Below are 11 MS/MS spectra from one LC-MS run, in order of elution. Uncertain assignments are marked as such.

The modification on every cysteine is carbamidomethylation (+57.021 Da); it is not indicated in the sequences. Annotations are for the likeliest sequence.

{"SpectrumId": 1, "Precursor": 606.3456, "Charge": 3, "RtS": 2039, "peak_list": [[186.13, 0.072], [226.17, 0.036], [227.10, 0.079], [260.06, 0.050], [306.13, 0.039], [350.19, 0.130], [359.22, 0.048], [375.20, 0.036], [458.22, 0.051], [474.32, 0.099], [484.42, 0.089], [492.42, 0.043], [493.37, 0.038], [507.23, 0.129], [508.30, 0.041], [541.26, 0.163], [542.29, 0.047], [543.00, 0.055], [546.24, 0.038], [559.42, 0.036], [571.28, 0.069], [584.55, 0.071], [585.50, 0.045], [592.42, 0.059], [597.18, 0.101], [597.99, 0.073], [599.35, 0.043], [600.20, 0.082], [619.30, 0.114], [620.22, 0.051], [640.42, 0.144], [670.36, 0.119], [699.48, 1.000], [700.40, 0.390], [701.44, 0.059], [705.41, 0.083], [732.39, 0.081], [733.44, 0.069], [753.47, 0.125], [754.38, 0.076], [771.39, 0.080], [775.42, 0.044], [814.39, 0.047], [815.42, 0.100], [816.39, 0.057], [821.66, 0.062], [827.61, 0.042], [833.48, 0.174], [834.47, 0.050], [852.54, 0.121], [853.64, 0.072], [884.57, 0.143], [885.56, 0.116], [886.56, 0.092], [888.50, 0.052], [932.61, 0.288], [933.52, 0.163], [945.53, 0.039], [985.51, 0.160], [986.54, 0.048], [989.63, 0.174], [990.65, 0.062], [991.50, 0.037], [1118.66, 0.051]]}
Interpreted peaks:
375.20,y3
474.32,y4
699.48,y6
350.19,y6++
827.61,y7
884.57,y8
492.42,y9++
543.00,y10++
619.30,b5
732.39,b6
833.48,b7
932.61,b8
989.63,b9
559.42,b10++
815.42,b7-H2O
600.20,prec-H2O+++
620.22,b5 isotope
700.40,y6 isotope
834.47,b7 isotope
933.52,b8 isotope
990.65,b9 isotope
Putative peptide: REGFELTVGKPQVVTR isolated at M+1
Probability correct: 99%
Competing matches: none
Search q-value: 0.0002
Protein match: Large ribosomal subunit assembly factor BipA (bipA, U1FAX6)

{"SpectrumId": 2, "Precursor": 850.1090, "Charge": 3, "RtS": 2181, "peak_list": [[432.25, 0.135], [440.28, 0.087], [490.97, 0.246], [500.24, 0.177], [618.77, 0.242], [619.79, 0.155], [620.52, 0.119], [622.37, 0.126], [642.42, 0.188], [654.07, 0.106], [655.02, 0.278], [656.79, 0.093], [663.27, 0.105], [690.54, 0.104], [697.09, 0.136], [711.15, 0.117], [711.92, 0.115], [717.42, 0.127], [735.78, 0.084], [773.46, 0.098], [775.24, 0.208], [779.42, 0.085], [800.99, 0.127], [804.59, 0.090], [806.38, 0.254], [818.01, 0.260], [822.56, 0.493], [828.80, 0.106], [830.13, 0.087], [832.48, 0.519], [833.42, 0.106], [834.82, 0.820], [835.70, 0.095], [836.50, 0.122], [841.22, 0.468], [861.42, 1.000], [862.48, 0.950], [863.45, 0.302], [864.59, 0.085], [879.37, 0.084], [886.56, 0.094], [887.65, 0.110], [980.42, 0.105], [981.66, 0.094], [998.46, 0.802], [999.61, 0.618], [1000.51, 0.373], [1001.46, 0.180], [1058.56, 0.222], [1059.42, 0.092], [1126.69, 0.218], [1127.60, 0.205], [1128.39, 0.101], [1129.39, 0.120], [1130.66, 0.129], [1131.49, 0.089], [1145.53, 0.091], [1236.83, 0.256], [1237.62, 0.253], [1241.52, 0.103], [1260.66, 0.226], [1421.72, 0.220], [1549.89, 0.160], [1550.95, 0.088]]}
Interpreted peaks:
663.27,y5
861.42,y7
998.46,y8
1126.69,y9
620.52,y10++
834.82,y15++
642.42,b6
779.42,b7
1236.83,b12
618.77,b12++
711.15,b14++
775.24,b15++
999.61,y8 isotope
Putative peptide: TRAELAHVTAADALKHPTWNMGR isolated at M+2
Probability correct: 90%
Competing matches: none
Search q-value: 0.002
Protein match: 1-deoxy-D-xylulose 5-phosphate reductoisomerase (dxr, U1F937)

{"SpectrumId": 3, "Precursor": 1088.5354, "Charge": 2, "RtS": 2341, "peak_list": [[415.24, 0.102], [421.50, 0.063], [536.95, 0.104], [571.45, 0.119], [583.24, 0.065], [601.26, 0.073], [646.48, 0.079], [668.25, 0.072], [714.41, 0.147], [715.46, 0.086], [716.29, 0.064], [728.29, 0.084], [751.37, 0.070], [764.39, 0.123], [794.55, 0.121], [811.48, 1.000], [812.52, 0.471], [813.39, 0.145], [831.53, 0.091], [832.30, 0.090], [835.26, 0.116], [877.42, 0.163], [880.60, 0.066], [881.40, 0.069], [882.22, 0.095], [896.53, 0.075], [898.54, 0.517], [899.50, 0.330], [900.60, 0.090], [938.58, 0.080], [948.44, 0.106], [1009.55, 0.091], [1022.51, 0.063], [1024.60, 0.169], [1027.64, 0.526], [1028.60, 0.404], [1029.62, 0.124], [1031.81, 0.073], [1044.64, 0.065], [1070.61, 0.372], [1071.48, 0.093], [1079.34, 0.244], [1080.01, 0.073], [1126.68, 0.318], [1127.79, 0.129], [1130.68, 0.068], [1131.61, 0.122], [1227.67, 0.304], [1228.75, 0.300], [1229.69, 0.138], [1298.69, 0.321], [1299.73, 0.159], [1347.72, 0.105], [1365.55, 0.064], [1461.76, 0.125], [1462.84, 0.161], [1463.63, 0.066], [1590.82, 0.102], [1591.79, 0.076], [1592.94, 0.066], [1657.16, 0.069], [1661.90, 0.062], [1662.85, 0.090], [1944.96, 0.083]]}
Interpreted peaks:
811.48,y7
898.54,y8
1027.64,y9
1126.68,y10
1227.67,y11
1298.69,y12
1590.82,y14
1661.90,y15
831.53,y15++
938.58,y17++
1031.81,y19++
415.24,b4
877.42,b8
948.44,b9
794.55,y7-NH3
880.60,y8-H2O
1009.55,y9-H2O
1022.51,y19-H2O++
1130.68,b11-H2O
714.41,b7 or y6
1461.76,y13 or b14
1079.34,prec-H2O++
812.52,y7 isotope
899.50,y8 isotope
1028.60,y9 isotope
1127.79,y10 isotope
1299.73,y12 isotope
1591.79,y14 isotope
Putative peptide: LADDVAEYATVESPPKQEGR isolated at M+1
Probability correct: 99%
Competing matches: none
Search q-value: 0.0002
Protein match: Translation initiation factor IF-3 (infC, A0A9X5LSJ3)

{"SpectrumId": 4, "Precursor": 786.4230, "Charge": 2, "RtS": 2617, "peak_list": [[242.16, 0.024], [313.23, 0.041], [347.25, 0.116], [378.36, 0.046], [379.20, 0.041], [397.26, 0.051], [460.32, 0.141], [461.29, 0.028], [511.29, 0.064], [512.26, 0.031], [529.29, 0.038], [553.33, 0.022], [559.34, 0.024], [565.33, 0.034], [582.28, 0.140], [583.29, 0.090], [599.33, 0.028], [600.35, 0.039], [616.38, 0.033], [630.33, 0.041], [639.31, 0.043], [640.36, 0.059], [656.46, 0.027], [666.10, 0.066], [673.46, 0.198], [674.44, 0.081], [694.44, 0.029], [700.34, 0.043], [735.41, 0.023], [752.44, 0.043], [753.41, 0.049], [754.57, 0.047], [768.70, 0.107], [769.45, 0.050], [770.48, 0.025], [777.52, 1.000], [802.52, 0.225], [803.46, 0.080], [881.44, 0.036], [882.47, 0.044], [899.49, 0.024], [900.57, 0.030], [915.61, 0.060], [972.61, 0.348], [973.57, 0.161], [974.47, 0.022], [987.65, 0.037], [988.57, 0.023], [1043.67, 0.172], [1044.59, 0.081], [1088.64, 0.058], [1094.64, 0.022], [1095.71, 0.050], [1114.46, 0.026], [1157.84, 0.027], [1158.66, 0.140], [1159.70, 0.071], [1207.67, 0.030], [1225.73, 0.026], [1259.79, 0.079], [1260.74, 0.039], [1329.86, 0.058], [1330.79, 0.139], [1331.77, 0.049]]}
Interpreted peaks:
347.25,y3
460.32,y4
559.34,y5
616.38,y6
673.46,y7
802.52,y8
915.61,y9
972.61,y10
1043.67,y11
1158.66,y12
1259.79,y13
1330.79,y14
666.10,y14++
242.16,b2
313.23,b3
529.29,b5
600.35,b6
770.48,b8
899.49,b9
1225.73,b13
599.33,y6-NH3
656.46,y7-NH3
397.26,b4-NH3
511.29,b5-H2O
582.28,b6-H2O
639.31,b7-H2O
640.36,b7-NH3
752.44,b8-H2O
753.41,b8-NH3
881.44,b9-H2O
882.47,b9-NH3
1094.64,b12-H2O
1207.67,b13-H2O
777.52,prec-H2O++
461.29,y4 isotope
674.44,y7 isotope
803.46,y8 isotope
973.57,y10 isotope
1044.59,y11 isotope
1159.70,y12 isotope
1260.74,y13 isotope
1331.77,y14 isotope
Putative peptide: QIATN(deam)AGLEGGVIAEK
Probability correct: 98%
Competing matches: none
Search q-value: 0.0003
Protein match: Chaperonin GroEL (groEL, U1F8I4)

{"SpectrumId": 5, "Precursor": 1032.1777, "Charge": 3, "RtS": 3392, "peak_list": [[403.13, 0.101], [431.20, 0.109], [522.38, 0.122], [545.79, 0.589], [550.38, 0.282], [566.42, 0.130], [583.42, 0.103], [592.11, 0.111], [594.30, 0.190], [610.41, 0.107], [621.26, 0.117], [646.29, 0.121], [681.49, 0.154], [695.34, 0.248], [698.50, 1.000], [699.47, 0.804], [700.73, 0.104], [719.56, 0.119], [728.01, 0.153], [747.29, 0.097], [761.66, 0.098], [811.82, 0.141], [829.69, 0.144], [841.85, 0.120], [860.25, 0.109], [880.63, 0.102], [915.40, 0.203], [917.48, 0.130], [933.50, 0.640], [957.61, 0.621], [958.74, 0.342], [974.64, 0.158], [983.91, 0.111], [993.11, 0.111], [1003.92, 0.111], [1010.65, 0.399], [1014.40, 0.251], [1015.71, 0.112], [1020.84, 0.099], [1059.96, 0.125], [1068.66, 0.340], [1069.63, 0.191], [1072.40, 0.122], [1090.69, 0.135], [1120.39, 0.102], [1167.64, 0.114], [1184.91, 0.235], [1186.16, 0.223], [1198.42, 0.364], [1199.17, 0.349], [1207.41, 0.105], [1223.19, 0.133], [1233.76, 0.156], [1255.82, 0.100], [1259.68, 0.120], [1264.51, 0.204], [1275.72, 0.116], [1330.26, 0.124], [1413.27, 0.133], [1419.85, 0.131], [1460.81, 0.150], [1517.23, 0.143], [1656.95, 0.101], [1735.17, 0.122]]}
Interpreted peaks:
431.20,y4
933.50,y8
545.79,y9++
1275.72,y11
1068.66,y19++
1198.42,y22++
1255.82,y23++
583.42,b5
698.50,b6
957.61,b9
566.42,b5-NH3
681.49,b6-NH3
958.74,b9 isotope
Putative peptide: RITVIDSGDTTMMPGELADRPLYEAANR isolated at M+2
Probability correct: 85%
Competing matches: RITVIDSGDTTMMPGELADRPLYEAAN(deam)R isolated at M+1 (confidence 5%)
The extra dalton could be deamidation or an isotope peak.
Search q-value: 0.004
Protein match: DNA-directed RNA polymerase subunit beta' (rpoC, A0A9X5LVD1)

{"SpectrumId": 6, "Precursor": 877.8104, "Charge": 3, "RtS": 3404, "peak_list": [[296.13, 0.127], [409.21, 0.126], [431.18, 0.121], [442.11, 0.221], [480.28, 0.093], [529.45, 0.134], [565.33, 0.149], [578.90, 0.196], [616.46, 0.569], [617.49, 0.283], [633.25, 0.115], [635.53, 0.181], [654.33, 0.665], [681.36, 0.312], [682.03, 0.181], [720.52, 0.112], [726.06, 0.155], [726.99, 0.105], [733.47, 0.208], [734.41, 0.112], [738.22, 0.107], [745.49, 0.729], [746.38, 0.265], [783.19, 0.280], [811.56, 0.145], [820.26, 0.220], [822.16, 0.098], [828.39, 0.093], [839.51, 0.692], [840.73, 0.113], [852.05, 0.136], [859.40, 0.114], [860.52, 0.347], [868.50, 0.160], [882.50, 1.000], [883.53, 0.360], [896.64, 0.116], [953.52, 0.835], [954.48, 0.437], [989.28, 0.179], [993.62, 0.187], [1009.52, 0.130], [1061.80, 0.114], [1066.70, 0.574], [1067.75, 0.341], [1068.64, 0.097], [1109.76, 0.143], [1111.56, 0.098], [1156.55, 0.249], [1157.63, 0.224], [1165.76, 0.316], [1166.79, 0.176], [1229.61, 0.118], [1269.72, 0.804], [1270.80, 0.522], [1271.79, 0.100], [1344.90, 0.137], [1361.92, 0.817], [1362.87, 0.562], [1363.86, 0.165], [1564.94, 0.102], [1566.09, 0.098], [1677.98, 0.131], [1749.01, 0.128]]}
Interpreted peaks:
529.45,y4
616.46,y5
745.49,y6
882.50,y7
442.11,y7++
953.52,y8
1066.70,y9
1165.76,y10
1361.92,y12
681.36,y12++
738.22,y13++
896.64,y16++
989.28,y18++
654.33,b6
993.62,b10
1156.55,b11
578.90,b11++
1269.72,b12
635.53,b12++
733.47,b14++
1564.94,b15
783.19,b15++
1677.98,b16
1749.01,b17
839.51,b8 or b16++
617.49,y5 isotope
746.38,y6 isotope
883.53,y7 isotope
954.48,y8 isotope
1067.75,y9 isotope
1157.63,b11 isotope
1166.79,y10 isotope
1270.80,b12 isotope
1362.87,y12 isotope
1566.09,b15 isotope
Putative peptide: VADRPDGQPGYLPVVIAHESLLQR isolated at M+1
Probability correct: 99%
Competing matches: none
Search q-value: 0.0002

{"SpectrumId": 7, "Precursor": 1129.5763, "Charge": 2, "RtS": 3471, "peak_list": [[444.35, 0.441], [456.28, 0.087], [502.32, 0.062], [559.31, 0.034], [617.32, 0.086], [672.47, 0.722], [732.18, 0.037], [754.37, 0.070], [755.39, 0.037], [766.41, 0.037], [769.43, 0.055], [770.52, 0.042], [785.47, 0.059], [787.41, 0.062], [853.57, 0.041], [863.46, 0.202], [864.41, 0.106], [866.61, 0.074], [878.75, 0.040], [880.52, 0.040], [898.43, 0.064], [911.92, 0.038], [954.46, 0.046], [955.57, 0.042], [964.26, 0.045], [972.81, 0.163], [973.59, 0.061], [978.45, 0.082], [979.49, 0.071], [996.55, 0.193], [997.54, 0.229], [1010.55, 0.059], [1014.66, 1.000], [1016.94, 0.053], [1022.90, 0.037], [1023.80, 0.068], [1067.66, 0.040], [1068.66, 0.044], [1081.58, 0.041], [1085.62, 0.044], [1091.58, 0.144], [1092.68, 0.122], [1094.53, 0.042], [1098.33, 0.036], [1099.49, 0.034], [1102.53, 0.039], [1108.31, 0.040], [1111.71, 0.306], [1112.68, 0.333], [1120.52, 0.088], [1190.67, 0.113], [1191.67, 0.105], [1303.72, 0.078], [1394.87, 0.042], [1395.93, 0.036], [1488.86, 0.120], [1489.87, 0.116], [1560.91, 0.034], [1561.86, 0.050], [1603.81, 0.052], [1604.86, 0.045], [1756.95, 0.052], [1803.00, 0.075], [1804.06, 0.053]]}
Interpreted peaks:
502.32,y4
617.32,y5
863.46,y7
978.45,y8
1091.58,y9
1190.67,y10
1303.72,y11
1488.86,y13
1603.81,y14
866.61,y15++
972.81,y17++
769.43,b7
954.46,b9
1067.66,b10
1394.87,b13
864.41,y7 isotope
1092.68,y9 isotope
1191.67,y10 isotope
1395.93,b13 isotope
1489.87,y13 isotope
1604.86,y14 isotope
Putative peptide: LVTPDKDGQIVLDMDDEVVR isolated at M+1
Probability correct: 99%
Competing matches: none
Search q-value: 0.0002

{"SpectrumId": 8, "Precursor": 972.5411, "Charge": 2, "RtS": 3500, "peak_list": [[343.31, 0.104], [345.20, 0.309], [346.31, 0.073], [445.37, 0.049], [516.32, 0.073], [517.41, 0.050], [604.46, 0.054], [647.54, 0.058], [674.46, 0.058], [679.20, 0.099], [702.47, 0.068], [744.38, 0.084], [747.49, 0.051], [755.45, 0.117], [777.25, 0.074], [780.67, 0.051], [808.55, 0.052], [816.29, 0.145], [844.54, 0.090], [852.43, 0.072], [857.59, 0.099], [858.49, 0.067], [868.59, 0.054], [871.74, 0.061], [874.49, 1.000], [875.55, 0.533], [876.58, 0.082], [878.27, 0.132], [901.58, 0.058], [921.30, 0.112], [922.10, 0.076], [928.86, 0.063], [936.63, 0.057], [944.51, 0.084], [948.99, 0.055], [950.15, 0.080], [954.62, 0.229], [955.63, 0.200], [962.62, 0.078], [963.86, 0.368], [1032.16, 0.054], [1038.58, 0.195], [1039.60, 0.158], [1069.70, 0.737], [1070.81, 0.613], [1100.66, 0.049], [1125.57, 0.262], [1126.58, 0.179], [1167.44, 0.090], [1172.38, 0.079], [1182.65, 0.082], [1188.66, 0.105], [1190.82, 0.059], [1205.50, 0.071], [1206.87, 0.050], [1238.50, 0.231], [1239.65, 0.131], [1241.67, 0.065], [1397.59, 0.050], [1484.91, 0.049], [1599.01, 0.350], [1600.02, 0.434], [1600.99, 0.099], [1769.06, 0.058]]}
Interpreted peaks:
345.20,y3
755.45,y7
1069.70,y10
1241.67,y12
702.47,b6
874.49,b8
1188.66,b11
1599.01,b15
852.43,y8-NH3
857.59,b8-NH3
944.51,b9-NH3
674.46,a6
963.86,prec-NH3++
858.49,b8-NH3 isotope
875.55,b8 isotope
1070.81,y10 isotope
1600.02,b15 isotope
Putative peptide: RIYGIVGDSLNPVVDAVR isolated at M+1
Probability correct: 70%
Competing matches: none

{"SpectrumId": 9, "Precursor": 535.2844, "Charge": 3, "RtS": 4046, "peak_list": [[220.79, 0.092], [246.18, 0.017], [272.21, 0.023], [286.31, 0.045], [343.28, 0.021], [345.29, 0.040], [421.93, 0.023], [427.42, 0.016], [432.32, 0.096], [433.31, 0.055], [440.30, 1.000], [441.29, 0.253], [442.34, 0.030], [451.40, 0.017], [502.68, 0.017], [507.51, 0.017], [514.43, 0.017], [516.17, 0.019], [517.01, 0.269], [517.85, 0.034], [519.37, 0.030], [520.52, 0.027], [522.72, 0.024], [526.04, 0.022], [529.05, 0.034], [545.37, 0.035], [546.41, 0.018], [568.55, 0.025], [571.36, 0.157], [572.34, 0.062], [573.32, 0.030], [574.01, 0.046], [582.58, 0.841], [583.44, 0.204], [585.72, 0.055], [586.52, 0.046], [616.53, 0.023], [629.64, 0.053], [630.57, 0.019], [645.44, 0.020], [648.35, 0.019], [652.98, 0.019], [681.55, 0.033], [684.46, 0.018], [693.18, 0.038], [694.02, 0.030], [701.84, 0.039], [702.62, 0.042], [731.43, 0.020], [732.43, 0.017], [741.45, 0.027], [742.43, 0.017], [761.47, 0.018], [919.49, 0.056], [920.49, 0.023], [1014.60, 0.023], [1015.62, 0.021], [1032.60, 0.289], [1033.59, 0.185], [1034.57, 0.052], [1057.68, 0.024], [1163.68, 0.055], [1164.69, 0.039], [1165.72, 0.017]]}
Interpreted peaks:
272.21,y2
343.28,y3
440.30,y4
220.79,y4++
571.36,y5
286.31,y5++
684.46,y6
741.45,y7
421.93,y8++
616.53,y11++
701.84,y13++
519.37,b5
648.35,b6
761.47,b7
919.49,b9
1032.60,b10
517.01,b10++
1163.68,b11
582.58,b11++
1014.60,b10-H2O
441.29,y4 isotope
572.34,y5 isotope
742.43,y7 isotope
920.49,b9 isotope
1033.59,b10 isotope
1164.69,b11 isotope
Putative peptide: SLGNFELTGLMPAPR isolated at M+1
Probability correct: 99%
Competing matches: none
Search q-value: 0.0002
Protein match: Chaperone protein DnaK (dnaK, U1FCX6)

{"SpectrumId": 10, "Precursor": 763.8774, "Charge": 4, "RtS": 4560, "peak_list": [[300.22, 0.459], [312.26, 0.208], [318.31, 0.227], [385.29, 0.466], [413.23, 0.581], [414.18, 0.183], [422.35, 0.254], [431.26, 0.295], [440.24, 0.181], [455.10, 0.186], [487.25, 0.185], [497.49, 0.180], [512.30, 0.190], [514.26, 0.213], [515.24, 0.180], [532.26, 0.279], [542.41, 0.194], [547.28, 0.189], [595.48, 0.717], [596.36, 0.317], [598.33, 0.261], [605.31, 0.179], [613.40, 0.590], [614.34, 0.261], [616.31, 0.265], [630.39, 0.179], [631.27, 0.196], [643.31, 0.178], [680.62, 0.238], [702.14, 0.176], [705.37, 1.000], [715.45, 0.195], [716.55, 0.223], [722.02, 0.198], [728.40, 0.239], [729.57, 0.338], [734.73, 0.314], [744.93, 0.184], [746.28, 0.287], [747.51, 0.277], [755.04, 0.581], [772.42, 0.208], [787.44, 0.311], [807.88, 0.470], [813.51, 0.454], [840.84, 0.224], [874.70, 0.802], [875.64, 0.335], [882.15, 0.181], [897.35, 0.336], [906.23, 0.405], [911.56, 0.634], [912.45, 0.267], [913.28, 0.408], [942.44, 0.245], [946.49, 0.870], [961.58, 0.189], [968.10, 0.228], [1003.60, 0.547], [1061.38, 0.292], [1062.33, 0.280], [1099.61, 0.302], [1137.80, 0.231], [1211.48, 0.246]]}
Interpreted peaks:
422.35,y4
813.51,y7
911.56,y16++
968.10,y17++
1003.60,y18++
1061.38,y19++
1211.48,y22++
807.88,y22+++
874.70,y24+++
318.31,b3
431.26,b4
532.26,b5
631.27,b6
746.28,b7
413.23,b4-H2O
514.26,b5-H2O
613.40,b6-H2O
728.40,b7-H2O
414.18,b4-H2O isotope
614.34,b6-H2O isotope
Putative peptide: TDTLTVDGQDAIADVHETLDKIYDFAGK isolated at M+1
Probability correct: 85%
Competing matches: none
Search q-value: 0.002
Protein match: Glucose-6-phosphate isomerase (pgi, A0A9X5R2Z1)

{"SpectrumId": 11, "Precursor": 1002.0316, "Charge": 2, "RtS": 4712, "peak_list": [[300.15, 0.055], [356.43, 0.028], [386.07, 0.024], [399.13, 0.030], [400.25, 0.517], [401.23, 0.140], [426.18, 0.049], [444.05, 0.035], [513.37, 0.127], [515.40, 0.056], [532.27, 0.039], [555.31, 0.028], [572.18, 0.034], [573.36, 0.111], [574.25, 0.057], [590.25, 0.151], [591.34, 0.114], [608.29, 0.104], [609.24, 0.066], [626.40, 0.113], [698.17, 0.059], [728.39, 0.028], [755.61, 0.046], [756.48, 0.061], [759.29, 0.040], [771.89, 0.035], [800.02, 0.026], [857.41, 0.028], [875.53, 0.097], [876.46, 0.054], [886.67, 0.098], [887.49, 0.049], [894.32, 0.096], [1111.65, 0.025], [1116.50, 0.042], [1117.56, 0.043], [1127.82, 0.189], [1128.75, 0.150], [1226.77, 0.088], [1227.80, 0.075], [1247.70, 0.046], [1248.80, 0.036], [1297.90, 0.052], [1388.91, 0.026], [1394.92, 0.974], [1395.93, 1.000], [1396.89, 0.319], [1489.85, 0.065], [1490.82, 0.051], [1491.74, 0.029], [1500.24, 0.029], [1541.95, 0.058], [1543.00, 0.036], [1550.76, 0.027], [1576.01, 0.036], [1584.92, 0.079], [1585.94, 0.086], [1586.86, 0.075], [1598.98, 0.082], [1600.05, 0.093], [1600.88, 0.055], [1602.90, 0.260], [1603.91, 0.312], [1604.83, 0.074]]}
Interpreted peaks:
400.25,y4
513.37,y5
626.40,y6
755.61,y7
886.67,y8
1127.82,y10
1226.77,y11
1297.90,y12
1394.92,y13
698.17,y13++
1541.95,y14
1598.98,y15
800.02,y15++
894.32,y17++
608.29,b6
875.53,b9
1116.50,b11
1247.70,b12
1489.85,b14
1602.90,b15
386.07,b4-H2O
590.25,b6-H2O
759.29,b8-NH3
857.41,b9-H2O
1584.92,b15-H2O
1585.94,b15-NH3
401.23,y4 isotope
876.46,b9 isotope
887.49,y8 isotope
1128.75,y10 isotope
1227.80,y11 isotope
1248.80,b12 isotope
1395.93,y13 isotope
1490.82,b14 isotope
1543.00,y14 isotope
1586.86,b15-NH3 isotope
1600.05,y15 isotope
1603.91,b15 isotope
Putative peptide: SQGMGFPAVQLMELIPGVK isolated at M+1
Probability correct: 99%
Competing matches: none
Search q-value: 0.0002

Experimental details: The specimen is from Cutibacterium granulosum DSM 20700. The peptides result from digestion with trypsin. Instrument: Orbitrap Fusion Lumos; fragmentation: CID. Expect fragment mass errors of up to 0.5 m/z.